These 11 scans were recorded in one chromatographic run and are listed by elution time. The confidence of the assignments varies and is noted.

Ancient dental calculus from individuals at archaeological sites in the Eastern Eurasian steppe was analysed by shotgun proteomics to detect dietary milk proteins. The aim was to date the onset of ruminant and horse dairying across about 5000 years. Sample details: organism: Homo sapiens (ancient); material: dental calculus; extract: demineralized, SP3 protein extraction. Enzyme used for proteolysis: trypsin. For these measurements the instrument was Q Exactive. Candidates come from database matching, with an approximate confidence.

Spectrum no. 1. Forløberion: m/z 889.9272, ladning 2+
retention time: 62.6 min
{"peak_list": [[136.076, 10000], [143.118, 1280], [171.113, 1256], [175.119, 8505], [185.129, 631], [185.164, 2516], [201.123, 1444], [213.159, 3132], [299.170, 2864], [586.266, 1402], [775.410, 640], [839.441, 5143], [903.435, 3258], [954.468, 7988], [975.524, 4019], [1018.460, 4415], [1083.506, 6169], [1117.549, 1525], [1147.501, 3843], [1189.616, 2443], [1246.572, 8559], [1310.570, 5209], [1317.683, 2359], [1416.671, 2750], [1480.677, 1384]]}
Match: VAQGLYEN(deam)GFITYM(ox)R
Confidence: high
Alternative assignments: none found
Theoretical neutral mass: 1777.8345 Da
Precursor mass error: +3.0 ppm
Residues the ladder does not order: V1-A2, G4-L5, G9-I11, T12-M14
Ions assigned:
175.12 y1
586.27 y4
903.44 y7
1018.46 y8
1147.50 y9
1310.57 y10
1480.68 y12
171.11 b2
299.17 b3
839.44 y7-CH4SO
954.47 y8-CH4SO
1083.51 y9-CH4SO
1246.57 y10-CH4SO
1416.67 y12-CH4SO
143.12 a2
136.08 immonium Y

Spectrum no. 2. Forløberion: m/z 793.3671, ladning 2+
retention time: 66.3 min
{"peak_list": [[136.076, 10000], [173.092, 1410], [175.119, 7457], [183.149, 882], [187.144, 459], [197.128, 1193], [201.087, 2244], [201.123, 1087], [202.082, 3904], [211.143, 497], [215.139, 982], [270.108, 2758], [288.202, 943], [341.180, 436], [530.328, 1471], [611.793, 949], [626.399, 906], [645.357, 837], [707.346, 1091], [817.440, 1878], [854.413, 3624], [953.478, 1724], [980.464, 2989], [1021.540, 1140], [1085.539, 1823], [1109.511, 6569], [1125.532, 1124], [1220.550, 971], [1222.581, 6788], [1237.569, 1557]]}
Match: SNFQEM(diox)TADLLER
Confidence: fairly high
Alternative assignments: none found
Theoretical neutral mass: 1584.7090 Da
Precursor mass error: +6.7 ppm
Residues the ladder does not order: S1-N2, T7-A8, L10-E12
Ions assigned:
175.12 y1
530.33 y4
645.36 y5
817.44 y7
980.46 y8
1109.51 y9
1237.57 y10
202.08 b2
1220.55 y10-NH3

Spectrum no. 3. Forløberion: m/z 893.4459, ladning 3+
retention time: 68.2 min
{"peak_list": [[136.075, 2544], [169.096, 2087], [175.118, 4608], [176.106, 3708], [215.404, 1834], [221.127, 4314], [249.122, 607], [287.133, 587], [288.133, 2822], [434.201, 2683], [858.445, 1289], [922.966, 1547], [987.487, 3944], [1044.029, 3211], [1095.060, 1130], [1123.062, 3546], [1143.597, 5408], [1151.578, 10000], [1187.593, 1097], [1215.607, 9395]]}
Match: FTGAGGTLEETVTRN(deam)NLEAAEEIVR
Confidence: low
Alternative assignments: FTGAGGTLEETVTRNN(deam)LEAAEEIVR (very low)
Positional isomers that this scan does not fully resolve.
Ions assigned, taking the likeliest candidate:
175.12 y1
1143.60 y10
858.45 y15(2+)
922.97 y16(2+)
987.49 y17(2+)
1044.03 y18(2+)
1123.06 y20(2+)
1151.58 y21(2+)
1215.61 y23(2+)
249.12 b2
434.20 b5
288.13 b3-H2O
221.13 a2
287.13 int TGAG

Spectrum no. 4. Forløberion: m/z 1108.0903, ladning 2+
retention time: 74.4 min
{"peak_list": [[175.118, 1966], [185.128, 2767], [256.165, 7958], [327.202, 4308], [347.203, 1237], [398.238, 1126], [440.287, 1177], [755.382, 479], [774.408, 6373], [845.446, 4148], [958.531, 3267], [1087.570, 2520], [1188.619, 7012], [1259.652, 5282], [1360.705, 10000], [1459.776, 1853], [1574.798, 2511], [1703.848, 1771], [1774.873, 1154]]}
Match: LAALAAEDVTATELAGQEITAR via the M+1 peak
Confidence: high
Alternative assignments: none found
Theoretical neutral mass: 2213.1539 Da
Residues the ladder does not order: L1-A2, L4-A5, G16-I19, T20-A21
Ions assigned:
175.12 y1
347.20 y3
774.41 y7
845.45 y8
958.53 y9
1087.57 y10
1188.62 y11
1259.65 y12
1360.71 y13
1459.78 y14
1574.80 y15
1703.85 y16
1774.87 y17
185.13 b2
256.17 b3
440.29 b5
327.20 int AALA

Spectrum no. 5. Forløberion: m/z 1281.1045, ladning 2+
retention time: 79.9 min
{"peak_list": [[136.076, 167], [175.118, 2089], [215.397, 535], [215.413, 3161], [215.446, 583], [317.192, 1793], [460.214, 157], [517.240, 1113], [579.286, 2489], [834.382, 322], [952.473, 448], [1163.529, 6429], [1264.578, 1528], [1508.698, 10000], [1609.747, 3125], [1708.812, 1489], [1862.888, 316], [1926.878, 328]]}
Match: SFGSVGVAM(ox)VTPFTPSGEVDFDAAR via the M+1 peak
Confidence: fairly high
Alternative assignments: none found
Theoretical neutral mass: 2559.1952 Da
Residues the ladder does not order: S1-V7, A8-M9, P12-F13, P15-D20, F21-D22
Ions assigned:
175.12 y1
317.19 y3
579.29 y5
1163.53 y11
1264.58 y12
1508.70 y14
1609.75 y15
1708.81 y16
1926.88 y18
1862.89 y18-CH4SO
460.21 b5-H2O
517.24 b6-H2O
834.38 b9-H2O

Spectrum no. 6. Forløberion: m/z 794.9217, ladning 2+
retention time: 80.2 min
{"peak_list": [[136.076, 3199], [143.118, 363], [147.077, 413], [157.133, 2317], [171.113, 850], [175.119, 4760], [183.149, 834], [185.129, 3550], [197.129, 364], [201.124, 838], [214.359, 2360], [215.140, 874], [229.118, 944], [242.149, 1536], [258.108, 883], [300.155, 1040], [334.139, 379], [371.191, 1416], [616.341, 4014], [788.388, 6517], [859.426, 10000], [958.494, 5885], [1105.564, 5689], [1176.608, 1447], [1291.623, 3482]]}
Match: ALIDAFVAGN(deam)LEQAR
Confidence: fairly high
Alternative assignments: none found
Theoretical neutral mass: 1587.8257 Da
Precursor mass error: +2.0 ppm
Residues the ladder does not order: A1-L2, G9-N10, L11-A14
Ions assigned:
175.12 y1
616.34 y5
788.39 y7
859.43 y8
958.49 y9
1105.56 y10
1176.61 y11
1291.62 y12
185.13 b2
157.13 a2
143.12 int VA-CO
171.11 int VA
201.12 int ID-CO
229.12 int ID
258.11 int EQ
300.16 int IDA
334.14 int DAF
371.19 int LEQ

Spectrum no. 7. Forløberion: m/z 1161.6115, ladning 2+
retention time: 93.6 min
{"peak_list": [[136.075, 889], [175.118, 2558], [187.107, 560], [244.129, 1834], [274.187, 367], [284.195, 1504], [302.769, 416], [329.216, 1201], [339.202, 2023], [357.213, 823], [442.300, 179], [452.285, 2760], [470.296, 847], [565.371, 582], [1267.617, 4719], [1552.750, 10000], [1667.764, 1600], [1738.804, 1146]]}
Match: SVGLLLADPSTPGSAFWQGYVR via the M+1 peak
Confidence: fairly high
Alternative assignments: none found
Theoretical neutral mass: 2320.1852 Da
Residues the ladder does not order: S1-V2, P9-T11, P12-Y20
Ions assigned:
175.12 y1
274.19 y2
1267.62 y11
1552.75 y14
1667.76 y15
1738.80 y16
187.11 b2
244.13 b3
357.21 b4
470.30 b5
339.20 b4-H2O
452.29 b5-H2O
565.37 b6-H2O
329.22 a4
442.30 a5
284.20 int GLL
136.08 immonium Y

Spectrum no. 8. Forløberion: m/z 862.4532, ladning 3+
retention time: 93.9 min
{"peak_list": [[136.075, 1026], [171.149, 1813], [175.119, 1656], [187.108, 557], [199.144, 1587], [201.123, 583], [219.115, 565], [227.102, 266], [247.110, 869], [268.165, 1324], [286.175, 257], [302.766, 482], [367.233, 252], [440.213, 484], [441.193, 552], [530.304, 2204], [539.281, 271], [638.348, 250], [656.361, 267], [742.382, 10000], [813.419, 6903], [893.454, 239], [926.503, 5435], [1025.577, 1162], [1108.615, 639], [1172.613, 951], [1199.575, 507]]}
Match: VVSVAEAVEEADLVM(ox)VLAPDQVQR via the M+2 peak
Confidence: fairly high
Alternative assignments: none found
Theoretical neutral mass: 2582.3262 Da
Residues the ladder does not order: V4-A7, V8-D12, L13-V14, P19-D20, Q21-Q23
Ions assigned:
175.12 y1
530.30 y4
742.38 y6
813.42 y7
926.50 y8
1025.58 y9
1172.61 y10
199.14 b2
286.18 b3
656.36 b7
1199.58 b12
1108.62 y10-CH4SO
268.17 b3-H2O
367.23 b4-H2O
638.35 b7-H2O
171.15 a2
187.11 int VS
219.12 int VM(ox)-CO
247.11 int VM(ox)
440.21 int PDQV

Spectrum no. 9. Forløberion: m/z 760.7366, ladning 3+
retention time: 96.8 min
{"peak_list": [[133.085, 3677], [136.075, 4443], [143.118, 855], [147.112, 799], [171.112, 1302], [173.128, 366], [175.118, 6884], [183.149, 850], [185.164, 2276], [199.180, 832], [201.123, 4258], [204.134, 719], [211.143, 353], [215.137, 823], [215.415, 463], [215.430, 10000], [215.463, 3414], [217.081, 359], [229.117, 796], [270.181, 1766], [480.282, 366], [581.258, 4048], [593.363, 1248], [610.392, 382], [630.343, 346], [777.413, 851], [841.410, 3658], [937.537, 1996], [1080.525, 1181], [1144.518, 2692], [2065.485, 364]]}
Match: LGVLNLPTEVVSSEFLTM(ox)EGK via the M+1 peak
Confidence: fairly high
Alternative assignments: none found
Theoretical neutral mass: 2278.1767 Da
Residues the ladder does not order: L1-G2, L4-L6, P7-E9, S12-E14, F15-L16, T17-E19
Ions assigned:
147.11 y1
204.13 y2
581.26 y5
841.41 y7
1144.52 y10
171.11 b2
270.18 b3
610.39 b6
937.54 b9
630.34 y6-CH4SO
777.41 y7-CH4SO
1080.53 y10-CH4SO
480.28 b5-NH3
593.36 b6-NH3
143.12 a2

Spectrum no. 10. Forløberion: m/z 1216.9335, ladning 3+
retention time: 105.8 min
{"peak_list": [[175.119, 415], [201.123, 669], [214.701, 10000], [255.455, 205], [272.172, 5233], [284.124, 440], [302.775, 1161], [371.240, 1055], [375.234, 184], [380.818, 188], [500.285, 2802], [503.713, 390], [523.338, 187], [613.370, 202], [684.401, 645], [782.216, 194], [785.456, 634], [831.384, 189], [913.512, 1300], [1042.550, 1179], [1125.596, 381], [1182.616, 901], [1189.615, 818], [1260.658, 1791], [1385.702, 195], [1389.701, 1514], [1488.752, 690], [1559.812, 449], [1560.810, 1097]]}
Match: TVDPADSSSTPVIQLETAM(ox)GAAVEAFEGATAIEVPR via the M+2 peak
Confidence: fairly high
Alternative assignments: none found
Theoretical neutral mass: 3645.7720 Da
Residues the ladder does not order: T1-V2, D3-A21, G28-A29
Ions assigned:
175.12 y1
272.17 y2
371.24 y3
500.29 y4
613.37 y5
684.40 y6
785.46 y7
913.51 y9
1042.55 y10
1189.62 y11
1260.66 y12
1389.70 y13
1488.75 y14
1559.81 y15
201.12 b2
1385.70 y27-NH3(2+)
284.12 int DPA
1560.81 y15 iso1

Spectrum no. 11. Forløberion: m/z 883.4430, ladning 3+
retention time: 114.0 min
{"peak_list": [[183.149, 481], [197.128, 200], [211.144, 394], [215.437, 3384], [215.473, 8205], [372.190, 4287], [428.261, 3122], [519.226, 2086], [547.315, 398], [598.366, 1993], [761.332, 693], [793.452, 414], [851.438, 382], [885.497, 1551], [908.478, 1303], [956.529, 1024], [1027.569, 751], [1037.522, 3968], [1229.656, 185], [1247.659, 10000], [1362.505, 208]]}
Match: M(ox)VSDEVSETDIAEVVAAWTGIPVGR via the M+1 peak
Confidence: low
Alternative assignments: none found
Ions assigned:
428.26 y4
598.37 y6
885.50 y8
956.53 y9
1027.57 y10